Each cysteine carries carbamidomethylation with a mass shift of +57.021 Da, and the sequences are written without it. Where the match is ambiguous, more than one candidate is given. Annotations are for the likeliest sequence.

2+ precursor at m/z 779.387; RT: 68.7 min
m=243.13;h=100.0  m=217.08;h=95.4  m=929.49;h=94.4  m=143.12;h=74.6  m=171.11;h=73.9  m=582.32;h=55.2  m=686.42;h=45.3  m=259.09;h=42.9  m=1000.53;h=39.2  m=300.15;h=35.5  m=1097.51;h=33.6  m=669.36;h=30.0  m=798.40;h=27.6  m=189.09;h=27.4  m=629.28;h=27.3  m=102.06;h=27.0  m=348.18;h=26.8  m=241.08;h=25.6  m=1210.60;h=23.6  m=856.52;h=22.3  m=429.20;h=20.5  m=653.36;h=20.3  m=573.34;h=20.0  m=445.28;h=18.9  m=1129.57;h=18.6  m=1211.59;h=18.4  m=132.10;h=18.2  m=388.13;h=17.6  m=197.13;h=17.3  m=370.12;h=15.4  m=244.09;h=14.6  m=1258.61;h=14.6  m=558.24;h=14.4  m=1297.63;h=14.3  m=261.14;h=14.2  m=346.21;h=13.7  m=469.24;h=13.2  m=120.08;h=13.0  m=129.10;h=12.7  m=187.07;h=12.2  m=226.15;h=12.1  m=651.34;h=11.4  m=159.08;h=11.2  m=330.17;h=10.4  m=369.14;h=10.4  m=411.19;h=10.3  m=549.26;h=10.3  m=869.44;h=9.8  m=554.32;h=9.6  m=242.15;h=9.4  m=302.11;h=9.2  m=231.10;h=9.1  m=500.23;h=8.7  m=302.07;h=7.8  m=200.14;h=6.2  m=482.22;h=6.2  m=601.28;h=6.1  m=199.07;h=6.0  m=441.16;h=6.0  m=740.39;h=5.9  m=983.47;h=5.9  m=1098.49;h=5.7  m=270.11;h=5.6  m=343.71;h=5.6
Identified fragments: 132.10 y1 | 261.14 y2 | 348.18 y3 | 929.49 y8 | 1000.53 y9 | 1129.57 y10 | 1258.61 y11 | 171.11 b2 | 300.15 b3 | 429.20 b4 | 558.24 b5 | 629.28 b6 | 983.47 b9 | 1097.51 b10 | 549.26 b10 2+ | 1210.60 b11 | 1297.63 b12 | 243.13 y2-H2O | 330.17 y3-H2O | 411.19 b4-H2O | 143.12 a2 | 601.28 a6 | 189.09 int. SE-CO | 199.07 int. SE-H2O | 217.08 int. SE | 226.15 int. PK | 231.10 int. EE-CO | 241.08 int. EE-H2O | 244.09 int. EN | 259.09 int. EE | 370.12 int. EEE-H2O | 388.13 int. EEE | 469.24 int. PKEN | 582.32 int. PKENI | 669.36 int. PKENIS | 102.06 imm(E)
Match: GLEEEAPKENISEL (prob. 99%)
PTMs: none
Calculated monoisotopic mass: 1556.7570 Da
Share of listed intensity explained: 74%
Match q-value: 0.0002
Observed mass: 1556.759 Da
Residues the ladder does not order: G1-L2, P7-E9

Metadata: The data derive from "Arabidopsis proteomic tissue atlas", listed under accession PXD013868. The sample originates from Arabidopsis thaliana. The sample: strain: Columbia-0; genotype: wild type. Cleavage enzyme: trypsin. Instrument: Q Exactive HF, HCD.